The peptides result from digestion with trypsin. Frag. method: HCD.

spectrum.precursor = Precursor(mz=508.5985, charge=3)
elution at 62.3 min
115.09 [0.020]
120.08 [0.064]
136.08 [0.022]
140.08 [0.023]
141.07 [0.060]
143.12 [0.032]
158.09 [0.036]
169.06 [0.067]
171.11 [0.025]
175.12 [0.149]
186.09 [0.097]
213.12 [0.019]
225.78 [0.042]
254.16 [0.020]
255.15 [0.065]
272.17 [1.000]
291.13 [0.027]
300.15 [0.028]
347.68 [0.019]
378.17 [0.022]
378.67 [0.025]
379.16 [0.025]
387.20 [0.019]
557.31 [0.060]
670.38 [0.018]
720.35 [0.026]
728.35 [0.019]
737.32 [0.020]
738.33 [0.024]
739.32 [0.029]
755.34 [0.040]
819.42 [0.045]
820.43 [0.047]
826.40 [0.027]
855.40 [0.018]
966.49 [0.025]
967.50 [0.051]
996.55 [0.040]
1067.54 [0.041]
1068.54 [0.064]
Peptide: ANTFVAEVLGLDPR with a sodium ion in place of a proton (+21.982 Da) (unlocalised) (0.90)
Observed mass: 1522.774 Da
Peak labels: y1 175.12 | y2 272.17 | y3 387.20 | y5 557.31 | b2 186.09 | b7 755.34 | b9 967.50 | y2-H2O 254.16 | y2-NH3 255.15 | b2-NH3 169.06 | b7-H2O 737.32 | a2 158.09 | internal VA-CO 143.12 | internal VA 171.11 | immonium F 120.08